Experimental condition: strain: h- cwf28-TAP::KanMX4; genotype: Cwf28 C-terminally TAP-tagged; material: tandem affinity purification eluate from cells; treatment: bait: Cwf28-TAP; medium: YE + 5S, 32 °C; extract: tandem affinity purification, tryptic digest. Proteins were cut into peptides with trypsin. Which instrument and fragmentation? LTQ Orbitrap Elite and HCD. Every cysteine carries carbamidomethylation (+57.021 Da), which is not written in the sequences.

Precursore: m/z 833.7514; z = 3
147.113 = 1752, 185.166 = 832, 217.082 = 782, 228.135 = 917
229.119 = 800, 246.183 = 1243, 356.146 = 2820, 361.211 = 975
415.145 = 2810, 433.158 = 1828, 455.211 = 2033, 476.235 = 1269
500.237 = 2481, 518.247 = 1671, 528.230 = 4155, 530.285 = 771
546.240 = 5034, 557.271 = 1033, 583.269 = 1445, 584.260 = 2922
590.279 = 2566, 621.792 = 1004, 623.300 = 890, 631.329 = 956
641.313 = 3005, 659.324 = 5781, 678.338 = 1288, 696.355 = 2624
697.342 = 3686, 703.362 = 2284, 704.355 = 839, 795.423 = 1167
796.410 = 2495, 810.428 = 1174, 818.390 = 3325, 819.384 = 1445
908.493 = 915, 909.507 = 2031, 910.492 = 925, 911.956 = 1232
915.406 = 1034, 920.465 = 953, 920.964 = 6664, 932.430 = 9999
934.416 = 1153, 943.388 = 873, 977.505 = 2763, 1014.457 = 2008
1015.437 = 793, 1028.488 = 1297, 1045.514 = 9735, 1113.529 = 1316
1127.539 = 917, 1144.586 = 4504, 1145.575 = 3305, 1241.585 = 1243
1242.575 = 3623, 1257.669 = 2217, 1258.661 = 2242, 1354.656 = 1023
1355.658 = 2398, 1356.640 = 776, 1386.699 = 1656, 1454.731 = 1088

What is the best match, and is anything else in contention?
ESTDILPEEVQ[Deamidated]LVLNDLNDDVK
Reliability: 98%

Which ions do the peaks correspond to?
932.43 is y8; 1045.51 is y9; 920.96 is y16(2+); 659.32 is b6; 546.24 is b5; 1144.59 is y10; 528.23 is b5-H2O; 697.34 is internal PEEVQ[Deamidated]L; 1242.58 is b11; 818.39 is y7; 641.31 is b6-H2O; 584.26 is internal PEEVQ[Deamidated]; 356.15 is internal PEE; 415.15 is b4-H2O; 977.51 is y17(2+); 590.28 is y5; 1355.66 is b12; 703.36 is y6; 1258.66 is y11+i; 1257.67 is y11; 455.21 is internal PEEV; 1014.46 is b9; 433.16 is b4; 147.11 is y1; 518.25 is a5; 1113.53 is b10; 1028.49 is y9-NH3; 476.24 is y4; 246.18 is y2; 911.96 is y16-H2O(2+); 1454.73 is b13; 915.41 is y8-NH3; 361.21 is y3; 631.33 is a6; 228.14 is internal LN; 229.12 is internal DI; 217.08 is b2

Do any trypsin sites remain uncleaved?
Missed sites: 0.

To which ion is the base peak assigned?
m/z 932.430 represents y8, namely the last 8 residues (NDLNDDVK), charge 1+.

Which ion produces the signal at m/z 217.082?
mz=217.082; ion=b2; description=the first 2 residues (ES), charge 1+

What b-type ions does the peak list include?
b2, b4, b5, b6, b9, b10, b11, b12 and b13.